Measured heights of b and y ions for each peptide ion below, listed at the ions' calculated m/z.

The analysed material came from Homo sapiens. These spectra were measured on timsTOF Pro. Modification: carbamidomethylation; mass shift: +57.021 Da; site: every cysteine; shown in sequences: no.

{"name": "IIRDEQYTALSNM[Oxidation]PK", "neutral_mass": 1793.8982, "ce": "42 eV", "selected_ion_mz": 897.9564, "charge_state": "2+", "peaks": [[244.166, 58, "y2"], [391.201, 34, "y3"], [505.244, 62, "y4"], [627.346, 100, "b5"], [755.405, 53, "b6"], [776.397, 38, "y7"], [1090.553, 20, "b9"], [1203.637, 46, "b10"], [1290.669, 23, "b11"]]}

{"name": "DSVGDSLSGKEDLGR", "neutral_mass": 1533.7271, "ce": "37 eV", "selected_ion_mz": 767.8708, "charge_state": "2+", "peaks": [[203.066, 100, "b2"], [345.224, 49, "y3"], [460.251, 9, "y4"], [561.215, 39, "b6"], [589.294, 40, "y5"], [717.389, 31, "y6"], [761.331, 51, "b8"], [774.410, 20, "y7"], [861.442, 27, "y8"], [974.527, 12, "y9"], [1061.559, 29, "y10"], [1190.517, 22, "b12"], [1233.607, 29, "y12"]]}

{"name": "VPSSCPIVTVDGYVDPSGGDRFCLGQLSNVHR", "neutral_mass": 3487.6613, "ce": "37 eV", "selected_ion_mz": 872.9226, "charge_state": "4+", "peaks": [[363.206, 44, "y6^2"], [455.746, 100, "y8^2"], [531.223, 58, "b5"], [612.321, 85, "y5"], [628.276, 43, "b6"], [725.405, 56, "y6"], [741.360, 49, "b7"], [840.428, 19, "b8"], [901.939, 81, "y16^2"], [910.485, 39, "y8"], [941.476, 35, "b9"], [950.466, 72, "y17^2"], [1007.979, 70, "y18^2"], [1040.544, 19, "b10"], [1139.045, 43, "y20^2"], [1167.556, 100, "y21^2"], [1212.593, 38, "b12"], [1225.069, 59, "y22^2"], [1274.604, 72, "y23^2"], [1325.127, 20, "y24^2"], [1375.656, 34, "b13"]]}

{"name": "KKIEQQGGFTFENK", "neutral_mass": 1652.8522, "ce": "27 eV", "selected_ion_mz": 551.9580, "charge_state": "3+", "peaks": [[257.197, 34, "b2"], [261.156, 82, "y2"], [314.195, 74, "b5^2"], [319.661, 100, "y5^2"], [370.281, 57, "b3"], [378.224, 68, "b6^2"], [390.198, 59, "y3"], [393.195, 35, "y6^2"], [406.735, 25, "b7^2"], [499.324, 43, "b4"], [537.267, 80, "y4"], [627.382, 43, "b5"], [638.314, 69, "y5"], [697.359, 56, "b12^2"], [754.381, 82, "b13^2"], [763.386, 54, "y13^2"], [785.383, 57, "y6"], [812.462, 37, "b7"], [842.404, 38, "y7"], [869.484, 55, "b8"], [899.426, 57, "y8"], [1027.484, 36, "y9"]]}

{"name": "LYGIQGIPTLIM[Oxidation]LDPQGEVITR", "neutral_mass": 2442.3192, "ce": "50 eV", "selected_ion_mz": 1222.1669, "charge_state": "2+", "peaks": [[276.167, 52, "y2"], [277.155, 86, "b2"], [334.176, 31, "b3"], [389.251, 39, "y3"], [447.260, 21, "b4"], [488.319, 64, "y4"], [575.319, 47, "b5"], [617.362, 52, "y5"], [632.340, 92, "b6"], [674.383, 7, "y6"], [745.424, 100, "b7"], [802.442, 24, "y7"], [899.495, 79, "y8"], [943.525, 53, "b9"], [1014.521, 43, "y9"], [1056.609, 30, "b10"], [1127.605, 35, "y10"], [1169.693, 52, "b11"], [1274.641, 18, "y11"], [1316.728, 29, "b12"], [1387.725, 19, "y12"], [1544.839, 16, "b14"], [1698.910, 33, "y15"]]}

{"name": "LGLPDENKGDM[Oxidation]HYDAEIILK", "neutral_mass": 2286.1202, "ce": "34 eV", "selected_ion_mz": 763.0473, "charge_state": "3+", "peaks": [[260.197, 51, "y2"], [373.281, 42, "y3"], [381.250, 100, "b4"], [401.239, 52, "y7^2"], [551.301, 66, "y9^2"], [624.818, 58, "y10^2"], [625.319, 26, "b6"], [662.304, 60, "b12^2"], [682.332, 57, "y11^2"], [686.445, 45, "y6"], [710.842, 60, "y12^2"], [743.835, 51, "b13^2"], [801.472, 51, "y7"], [896.433, 47, "y15^2"], [901.388, 42, "b16^2"], [953.946, 55, "y16^2"], [957.931, 50, "b17^2"], [964.535, 48, "y8"], [1002.473, 54, "y17^2"], [1014.473, 71, "b18^2"], [1039.505, 35, "b10"], [1071.015, 61, "b19^2"], [1087.525, 26, "y19^2"], [1323.600, 45, "b12"]]}

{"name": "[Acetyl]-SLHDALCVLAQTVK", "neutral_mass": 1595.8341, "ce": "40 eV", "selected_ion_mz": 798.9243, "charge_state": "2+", "peaks": [[246.181, 49, "y2"], [347.229, 38, "y3"], [380.193, 28, "b3"], [475.287, 84, "y4"], [495.220, 75, "b4"], [546.325, 41, "y5"], [566.257, 84, "b5"], [659.409, 19, "y6"], [679.341, 41, "b6"], [758.477, 25, "y7"], [839.372, 35, "b7"], [918.508, 74, "y8"], [938.440, 100, "b8"], [1031.592, 22, "y9"], [1051.524, 33, "b9"], [1102.629, 45, "y10"], [1122.561, 36, "b10"], [1217.656, 18, "y11"], [1250.620, 38, "b11"], [1354.715, 43, "y12"]]}

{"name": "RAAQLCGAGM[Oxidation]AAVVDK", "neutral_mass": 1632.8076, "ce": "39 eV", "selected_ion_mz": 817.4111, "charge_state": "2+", "peaks": [[262.140, 51, "y2"], [361.208, 100, "y3"], [427.241, 10, "b4"], [460.277, 15, "y4"], [531.314, 24, "y5"], [540.325, 26, "b5"], [602.351, 48, "y6"], [700.356, 32, "b6"], [757.377, 44, "b7"], [806.408, 18, "y8"], [828.414, 22, "b8"], [885.436, 43, "b9"], [934.466, 17, "y10"], [1032.471, 24, "b10"], [1103.508, 28, "b11"], [1273.614, 7, "b13"], [1372.682, 9, "b14"], [1477.714, 17, "y15"], [1487.709, 30, "b15"]]}

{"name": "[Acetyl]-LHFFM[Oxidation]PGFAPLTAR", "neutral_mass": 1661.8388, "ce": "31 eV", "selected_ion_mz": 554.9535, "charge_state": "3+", "peaks": [[279.174, 23, "y5^2"], [293.161, 19, "b2"], [314.692, 28, "y6^2"], [347.204, 21, "y3"], [367.670, 25, "b5^2"], [388.227, 9, "y7^2"], [440.229, 21, "b3"], [444.707, 29, "b7^2"], [460.288, 23, "y4"], [557.341, 100, "y5"], [587.298, 51, "b4"], [628.378, 44, "y6"], [734.333, 36, "b5"], [754.379, 19, "y13^2"], [775.446, 17, "y7"], [832.468, 18, "y8"], [888.407, 14, "b7"], [929.520, 18, "y9"], [1035.476, 16, "b8"]]}

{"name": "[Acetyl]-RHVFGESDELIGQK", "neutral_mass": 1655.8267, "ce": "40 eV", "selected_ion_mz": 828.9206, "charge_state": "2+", "peaks": [[275.171, 100, "y2"], [332.193, 56, "y3"], [435.246, 76, "b3"], [445.277, 38, "y4"], [558.361, 48, "y5"], [582.315, 42, "b4"], [639.336, 44, "b5"], [687.404, 49, "y6"], [768.379, 20, "b6"], [855.411, 18, "b7"], [889.463, 37, "y8"], [970.438, 34, "b8"], [1075.527, 58, "y10"], [1099.480, 52, "b9"], [1212.564, 40, "b10"], [1321.663, 37, "y12"], [1325.648, 21, "b11"], [1382.670, 56, "b12"], [1510.729, 48, "b13"]]}

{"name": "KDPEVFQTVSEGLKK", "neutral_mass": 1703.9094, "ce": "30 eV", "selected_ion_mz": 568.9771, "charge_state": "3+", "peaks": [[223.160, 14, "y4^2"], [244.129, 18, "b2"], [275.208, 20, "y2"], [285.150, 28, "b5^2"], [341.182, 3, "b3"], [380.732, 18, "y7^2"], [431.256, 19, "y8^2"], [445.313, 6, "y4"], [470.225, 17, "b4"], [473.237, 3, "b8^2"], [566.288, 36, "b10^2"], [568.819, 15, "y10^2"], [569.293, 26, "b5"], [574.356, 7, "y5"], [618.353, 7, "y11^2"], [661.388, 100, "y6"], [716.361, 21, "b6"], [731.401, 20, "y13^2"], [760.456, 6, "y7"], [844.420, 20, "b7"], [861.504, 19, "y8"], [945.468, 20, "b8"], [989.563, 13, "y9"]]}